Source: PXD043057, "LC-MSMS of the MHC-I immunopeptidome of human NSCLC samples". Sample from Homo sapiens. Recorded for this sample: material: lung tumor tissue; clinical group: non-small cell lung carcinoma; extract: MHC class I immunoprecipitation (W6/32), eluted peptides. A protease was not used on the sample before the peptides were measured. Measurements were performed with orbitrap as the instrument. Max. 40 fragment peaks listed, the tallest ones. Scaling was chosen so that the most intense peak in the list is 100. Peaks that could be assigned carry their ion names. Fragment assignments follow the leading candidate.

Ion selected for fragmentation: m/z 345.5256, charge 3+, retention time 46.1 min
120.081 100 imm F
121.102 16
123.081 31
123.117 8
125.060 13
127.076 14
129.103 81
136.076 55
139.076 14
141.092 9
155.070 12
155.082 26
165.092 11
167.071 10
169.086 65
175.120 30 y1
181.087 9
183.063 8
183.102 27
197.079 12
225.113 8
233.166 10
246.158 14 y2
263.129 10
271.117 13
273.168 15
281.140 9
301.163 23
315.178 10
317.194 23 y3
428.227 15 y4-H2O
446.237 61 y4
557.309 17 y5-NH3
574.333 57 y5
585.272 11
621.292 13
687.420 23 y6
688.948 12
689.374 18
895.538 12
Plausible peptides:
#1 EAFLKEAAR	99%
Modified residues: none | Elemental formula: C46H75N13O14 | Mass error: -0.6 ppm | Matched intensity: 37% | Protein: Translation initiation factor eIF2B subunit beta (EIF2B2, P49770) | Location: 175-183 | Order not fixed by the main ion series: E1-F3